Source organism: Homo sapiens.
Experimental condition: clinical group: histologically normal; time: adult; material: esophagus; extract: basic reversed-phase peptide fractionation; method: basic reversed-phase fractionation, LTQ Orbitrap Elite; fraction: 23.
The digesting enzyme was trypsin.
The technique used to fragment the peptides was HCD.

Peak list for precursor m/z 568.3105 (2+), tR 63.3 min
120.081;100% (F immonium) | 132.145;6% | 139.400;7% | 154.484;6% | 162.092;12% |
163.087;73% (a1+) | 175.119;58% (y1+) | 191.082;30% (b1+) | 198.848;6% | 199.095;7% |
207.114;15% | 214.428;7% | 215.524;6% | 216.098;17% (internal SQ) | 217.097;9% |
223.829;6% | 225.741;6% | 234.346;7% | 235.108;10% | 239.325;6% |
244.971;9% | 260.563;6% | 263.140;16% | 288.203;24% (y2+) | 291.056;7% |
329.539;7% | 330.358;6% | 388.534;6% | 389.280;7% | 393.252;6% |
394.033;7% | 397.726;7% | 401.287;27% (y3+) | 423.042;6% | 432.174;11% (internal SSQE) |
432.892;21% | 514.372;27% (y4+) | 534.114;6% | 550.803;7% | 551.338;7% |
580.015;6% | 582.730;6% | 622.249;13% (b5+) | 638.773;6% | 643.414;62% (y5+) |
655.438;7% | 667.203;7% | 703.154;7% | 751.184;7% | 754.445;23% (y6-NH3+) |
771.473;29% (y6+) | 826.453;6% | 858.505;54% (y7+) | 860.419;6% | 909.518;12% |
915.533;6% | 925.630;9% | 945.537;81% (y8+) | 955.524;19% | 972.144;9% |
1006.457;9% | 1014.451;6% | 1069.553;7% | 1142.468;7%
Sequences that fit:
1. [+43.0058]-FSSQELILR, 99%
PTMs: carbamylation on the N-terminus | Monoisotopic mass: 1134.6033 Da | Mass error: +2.7 ppm | Matched intensity: 62% | Bonds covered: 8 of 8 | From protein: Protein-glutamine gamma-glutamyltransferase E (TGM3, Q08188) | Location: 25-33 | Protein's organism: Homo sapiens | Measured neutral mass: 1134.606 Da